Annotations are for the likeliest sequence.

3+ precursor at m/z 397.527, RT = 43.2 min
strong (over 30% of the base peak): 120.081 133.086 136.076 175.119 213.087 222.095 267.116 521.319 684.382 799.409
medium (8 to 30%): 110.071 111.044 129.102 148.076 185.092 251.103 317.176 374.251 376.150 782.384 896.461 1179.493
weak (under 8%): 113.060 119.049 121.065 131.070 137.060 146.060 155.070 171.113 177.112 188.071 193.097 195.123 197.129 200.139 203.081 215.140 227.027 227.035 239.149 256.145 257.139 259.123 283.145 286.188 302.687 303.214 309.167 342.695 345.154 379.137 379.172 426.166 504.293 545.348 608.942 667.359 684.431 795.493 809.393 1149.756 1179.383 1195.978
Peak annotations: 175.119: y1 +R | 303.214: y2 +K | 374.251: y3 +A | 521.319: y4 +F | 684.382: y5 +Y | 342.695: y5 2+ | 799.409: y6 +D | 896.461: y7 +P | 286.188: y2-NH3 | 504.293: y4-NH3 | 667.359: y5-NH3 | 782.384: y6-NH3 | 267.116: a2 | 185.092: int(PD-CO) | 200.139: int(AK) | 213.087: int(PD) | 376.150: int(YPD) | 426.166: int(DYF) | 120.081: immonium F | 136.076: immonium Y
Ranking:
#1 MYPDYFAKR (99%)
Matched intensity: 64%
Cleavages seen: 7 of 8
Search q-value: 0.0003
Protein: NADH dehydrogenase [ubiquinone] 1 beta subcomplex subunit 9 (NDUFB9, Q9Y6M9)
Protein positions: 114-122
Order not shown by the fragments: M1-Y2

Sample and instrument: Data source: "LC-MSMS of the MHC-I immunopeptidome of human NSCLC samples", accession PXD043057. The sample under study is from Homo sapiens. The sample: material: lung tumor tissue; clinical group: non-small cell lung carcinoma; extract: MHC class I immunoprecipitation (W6/32), eluted peptides. Protease: none. What were the spectra measured on? orbitrap.